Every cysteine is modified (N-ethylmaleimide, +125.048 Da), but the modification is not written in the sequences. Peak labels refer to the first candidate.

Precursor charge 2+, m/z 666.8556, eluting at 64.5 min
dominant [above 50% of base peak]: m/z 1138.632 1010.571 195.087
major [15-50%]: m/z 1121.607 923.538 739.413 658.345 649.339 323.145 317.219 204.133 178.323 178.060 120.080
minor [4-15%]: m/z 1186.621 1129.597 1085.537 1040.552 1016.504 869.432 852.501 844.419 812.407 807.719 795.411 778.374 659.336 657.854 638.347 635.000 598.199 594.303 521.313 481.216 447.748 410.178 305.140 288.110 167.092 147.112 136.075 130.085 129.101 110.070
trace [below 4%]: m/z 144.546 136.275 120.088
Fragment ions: 147.112 [y1], 204.133 [y2], 317.219 [y3], 521.313 [y5], 739.413 [y7], 852.501 [y8], 923.538 [y9], 1010.571 [y10], 1138.632 [y11], 638.347 [y12²⁺], 195.087 [b2], 323.145 [b3], 410.178 [b4], 481.216 [b5], 594.303 [b6], 812.407 [b8], 869.432 [b9], 1016.504 [b10], 1129.597 [b11], 1186.621 [b12], 129.101 [y1-H2O], 130.085 [y1-NH3], 1121.607 [y11-NH3], 305.140 [b3-H2O], 167.092 [a2], 657.854 [prec-H2O²⁺], 658.345 [prec-NH3²⁺], 110.070 [immonium H], 120.080 [immonium F]
Ranking:
* GHQSALAFGFLGK, high, 99%
Modified residues: none | Theoretical neutral mass: 1331.6986 Da | Precursor error: -1.5 ppm | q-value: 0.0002 | Measured neutral mass: 1331.697 Da | Order not shown by the fragments: A7-F8

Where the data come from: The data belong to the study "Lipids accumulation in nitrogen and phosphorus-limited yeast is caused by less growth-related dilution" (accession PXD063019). Species listed for the study: Yarrowia lipolytica and Rhodotorula toruloides. Conditions of this sample: strain: IFO0880; material: cells; method: label-free data-dependent acquisition, Orbitrap Fusion Lumos. Protein digestion was performed with trypsin. Note that fragmentation was by HCD.